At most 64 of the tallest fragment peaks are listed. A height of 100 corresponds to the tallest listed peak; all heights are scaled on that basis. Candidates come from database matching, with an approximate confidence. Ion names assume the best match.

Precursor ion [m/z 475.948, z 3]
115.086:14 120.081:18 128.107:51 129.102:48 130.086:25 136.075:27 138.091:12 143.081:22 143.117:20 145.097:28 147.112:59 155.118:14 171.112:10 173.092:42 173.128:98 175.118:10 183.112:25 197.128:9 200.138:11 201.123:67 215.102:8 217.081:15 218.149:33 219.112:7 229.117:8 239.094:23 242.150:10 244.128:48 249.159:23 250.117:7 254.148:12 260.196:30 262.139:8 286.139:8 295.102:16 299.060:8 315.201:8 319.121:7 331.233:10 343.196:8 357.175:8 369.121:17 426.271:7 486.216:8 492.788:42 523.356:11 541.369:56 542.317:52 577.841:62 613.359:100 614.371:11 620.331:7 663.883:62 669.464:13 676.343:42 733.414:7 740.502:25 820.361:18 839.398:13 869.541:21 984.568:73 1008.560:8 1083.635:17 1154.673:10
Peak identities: 147.112 [y1], 218.149 [y2], 331.233 [y3], 541.369 [y5], 669.464 [y6], 740.502 [y7], 869.541 [y8], 984.568 [y9], 492.788 [y9^2], 1083.635 [y10], 542.317 [y10^2], 1154.673 [y11], 577.841 [y11^2], 613.359 [y12^2], 663.883 [y13^2], 201.123 [b2], 343.196 [b4], 129.102 [y1-H2O], 130.086 [y1-NH3], 200.138 [y2-H2O], 426.271 [y8-H2O^2], 183.112 [b2-H2O], 254.148 [b3-H2O], 173.128 [a2], 315.201 [a4], 115.086 [int(AA-CO)], 143.081 [int(AA)], 143.117 [int(AV-CO)], 145.097 [int(TA-CO)], 171.112 [int(AV)], 173.092 [int(TA)], 215.102 [int(VD)], 242.150 [int(AAV)], 244.128 [int(TAA)], 286.139 [int(AVD)], 357.175 [int(AAVD)]
Call: VTAAVDEAKPLLAK
Posterior probability: 99%
Other possibilities: none
Modifications: none | Molecular formula: C64H112N16O20 | Monoisotopic mass: 1424.8239 Da | Share of listed intensity explained: 73% | Taxon: Marchantia polymorpha | Precursor neutral mass: 1424.822 Da

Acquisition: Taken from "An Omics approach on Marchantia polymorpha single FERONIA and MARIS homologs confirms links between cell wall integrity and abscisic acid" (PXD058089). Sample source (organism): Marchantia polymorpha. Sample details: run type: fraction series; material: thallus with rhizoids; pooled conditions: Tak-1, Tak-2, Mpfer-1, Mpmri-1; extract: strong cation exchange fractionation; fraction: SCX fraction 6. Protein digestion was performed with trypsin. Precursors were fragmented using HCD; instrument: Q Exactive Plus.